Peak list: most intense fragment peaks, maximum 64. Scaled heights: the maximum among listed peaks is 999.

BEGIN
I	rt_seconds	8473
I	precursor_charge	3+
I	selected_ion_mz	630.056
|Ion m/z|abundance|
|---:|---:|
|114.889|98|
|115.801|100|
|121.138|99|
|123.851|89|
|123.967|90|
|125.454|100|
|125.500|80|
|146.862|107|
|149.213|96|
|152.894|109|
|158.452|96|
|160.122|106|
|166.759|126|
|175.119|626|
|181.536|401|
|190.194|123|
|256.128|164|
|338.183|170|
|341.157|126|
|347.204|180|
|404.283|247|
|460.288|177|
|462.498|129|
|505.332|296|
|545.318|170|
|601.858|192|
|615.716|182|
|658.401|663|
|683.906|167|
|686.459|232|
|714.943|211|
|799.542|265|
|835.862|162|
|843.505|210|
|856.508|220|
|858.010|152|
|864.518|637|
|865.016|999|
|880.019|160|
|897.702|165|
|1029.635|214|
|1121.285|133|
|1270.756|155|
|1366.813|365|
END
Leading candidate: [+304.2071]-VTPTRTEIIILATR (99%)
Modified residues: a TMTpro tag on the N-terminus; Cleavages seen: 9 of 13; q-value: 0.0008; Protein: Small ribosomal subunit protein uS3 (Rps3, P62908); Location: 41-54; Species: Mus musculus; Measured neutral mass: 1887.146 Da; Order not fixed by the main ion series: P3-R5, T6-E7, A12-T13
Annotation: y1 at 175.119; y3 at 347.204; b1 at 404.283; y4 at 460.288; b2 at 505.332; b7++ at 545.318; b8++ at 601.858; b9++ at 658.401; y12-NH3++ at 683.906; y6 at 686.459; b10++ at 714.943; y7 at 799.542; y9 at 1029.635; y12-NH3 at 1366.813

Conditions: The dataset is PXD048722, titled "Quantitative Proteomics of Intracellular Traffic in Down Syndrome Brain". Sample source (organism): Mus musculus. Peptides were generated by digestion with trypsin. The measurements were made on Orbitrap Fusion.